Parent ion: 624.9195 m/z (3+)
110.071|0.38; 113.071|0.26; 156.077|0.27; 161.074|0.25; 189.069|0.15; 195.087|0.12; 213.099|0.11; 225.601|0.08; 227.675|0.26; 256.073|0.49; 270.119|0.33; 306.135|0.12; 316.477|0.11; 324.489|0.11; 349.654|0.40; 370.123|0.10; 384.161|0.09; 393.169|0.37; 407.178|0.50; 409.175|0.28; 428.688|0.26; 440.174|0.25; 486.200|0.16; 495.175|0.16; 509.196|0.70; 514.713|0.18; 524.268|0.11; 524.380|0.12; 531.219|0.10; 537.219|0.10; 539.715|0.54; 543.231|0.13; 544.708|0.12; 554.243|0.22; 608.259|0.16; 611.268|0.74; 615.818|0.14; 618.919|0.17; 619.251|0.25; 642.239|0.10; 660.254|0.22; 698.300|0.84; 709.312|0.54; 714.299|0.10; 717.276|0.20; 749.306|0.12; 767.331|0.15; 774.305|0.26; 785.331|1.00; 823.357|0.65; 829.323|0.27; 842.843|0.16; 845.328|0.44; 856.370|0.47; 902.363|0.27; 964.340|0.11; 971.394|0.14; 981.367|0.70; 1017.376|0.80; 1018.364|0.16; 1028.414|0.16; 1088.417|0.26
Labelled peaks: 156.077: y1 +H | 213.099: y2 +G | 270.119: y3 +G | 407.178: y4 +H | 554.243: y5 +F | 611.268: y6 +G | 306.135: y6++ | 698.300: y7 +S | 349.654: y7++ | 785.331: y8 +S | 393.169: y8++ | 856.370: y9 +A | 428.688: y9++ | 971.394: y10 +D | 486.200: y10++ | 1028.414: y11 +G | 514.713: y11++ | 842.843: y19++ | 189.069: b2 +GM | 440.174: b5 +GGH | 660.254: b7 +GY | 717.276: b8 +G | 774.305: b9 +G | 845.328: b10 +A | 902.363: b11 +G | 1017.376: b12 +D | 509.196: b12++ | 1088.417: b13 +A | 544.708: b13++ | 195.087: y2-H2O | 384.161: y8-H2O++ | 642.239: b7-H2O | 161.074: a2 | 618.919: precursor-H2O+++ | 619.251: precursor-NH3+++ | 110.071: H immonium
Candidates, best first:
1) GMGGHGYGGAGDASSGFHGGH (confidence 0.99)
Molecular formula: C77H105N27O27S
Calculated monoisotopic mass: 1871.7394 Da
Error: -1.5 ppm
Matched intensity: 65%
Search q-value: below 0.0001
Protein's organism: Homo sapiens
Order not shown by the fragments: G1-M2, G3-H5, G6-Y7

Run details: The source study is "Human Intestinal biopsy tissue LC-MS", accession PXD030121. In terms of species, the sample is from Homo sapiens. Sample conditions: material: colon biopsy tissue; clinical group: severe ulcerative colitis; treatment: none (no infliximab history). Digested with trypsin. Acquired on Orbitrap Exploris 480 with HCD.